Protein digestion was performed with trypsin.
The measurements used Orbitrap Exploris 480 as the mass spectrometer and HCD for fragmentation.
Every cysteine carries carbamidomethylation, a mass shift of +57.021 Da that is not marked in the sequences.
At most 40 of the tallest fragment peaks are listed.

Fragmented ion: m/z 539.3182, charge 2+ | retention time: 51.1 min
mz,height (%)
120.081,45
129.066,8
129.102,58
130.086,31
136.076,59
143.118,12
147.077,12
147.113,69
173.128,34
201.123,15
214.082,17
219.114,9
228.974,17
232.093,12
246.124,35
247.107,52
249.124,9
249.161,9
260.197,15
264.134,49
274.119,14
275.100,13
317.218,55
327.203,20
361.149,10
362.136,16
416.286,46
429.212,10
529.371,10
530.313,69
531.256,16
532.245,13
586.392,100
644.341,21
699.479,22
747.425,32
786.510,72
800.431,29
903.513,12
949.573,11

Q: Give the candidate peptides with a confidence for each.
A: QYSLGIVGIK (99%)

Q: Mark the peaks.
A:
  147.113 y1
  260.197 y2
  317.218 y3
  416.286 y4
  529.371 y5
  586.392 y6
  699.479 y7
  786.510 y8
  949.573 y9
  129.102 y1-18
  130.086 y1-17
  274.119 b2-18
  275.100 b2-17
  361.149 b3-18
  362.136 b3-17
  531.256 b5-18
  532.245 b5-17
  644.341 b6-18
  800.431 b8-18
  264.134 a2
  530.313 prec-18^2
  173.128 internal SL-28
  201.123 internal SL
  327.203 internal GIVG
  136.076 imm. Y

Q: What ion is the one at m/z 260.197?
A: You are looking at y2 at m/z 260.197, which corresponds to the last 2 residues (IK), charge 1+.

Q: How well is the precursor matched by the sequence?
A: Taking 539.3188 as the calculated m/z, the error equals -1.1 ppm.

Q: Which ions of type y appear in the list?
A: y1, y2, y3, y4, y5, y6, y7, y8 and y9.